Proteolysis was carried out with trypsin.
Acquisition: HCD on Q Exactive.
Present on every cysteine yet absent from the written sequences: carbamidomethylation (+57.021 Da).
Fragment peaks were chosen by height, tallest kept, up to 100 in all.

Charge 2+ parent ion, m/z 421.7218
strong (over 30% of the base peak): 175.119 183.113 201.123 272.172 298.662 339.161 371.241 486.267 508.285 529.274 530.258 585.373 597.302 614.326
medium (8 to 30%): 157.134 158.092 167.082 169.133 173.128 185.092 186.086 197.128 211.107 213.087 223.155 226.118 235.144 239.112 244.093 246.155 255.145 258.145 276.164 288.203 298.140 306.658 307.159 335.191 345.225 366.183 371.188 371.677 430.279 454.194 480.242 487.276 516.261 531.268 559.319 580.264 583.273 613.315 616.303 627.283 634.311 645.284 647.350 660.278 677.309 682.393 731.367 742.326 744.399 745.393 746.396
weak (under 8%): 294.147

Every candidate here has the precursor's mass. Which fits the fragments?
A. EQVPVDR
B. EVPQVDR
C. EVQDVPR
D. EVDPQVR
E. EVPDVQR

Answer C: EVQDVPR.

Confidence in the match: 98%
Fragment matches: 158.092 (y1-NH3) | 169.133 (internal VP-CO) | 175.119 (y1) | 197.128 (internal VP) | 201.123 (a2) | 211.107 (b2-H2O) | 244.093 (internal QD) | 255.145 (y2-NH3) | 272.172 (y2) | 298.662 (y5-H2O^2) | 371.241 (y3) | 454.194 (b4-H2O) | 486.267 (y4) | 597.302 (y5-NH3) | 614.326 (y5)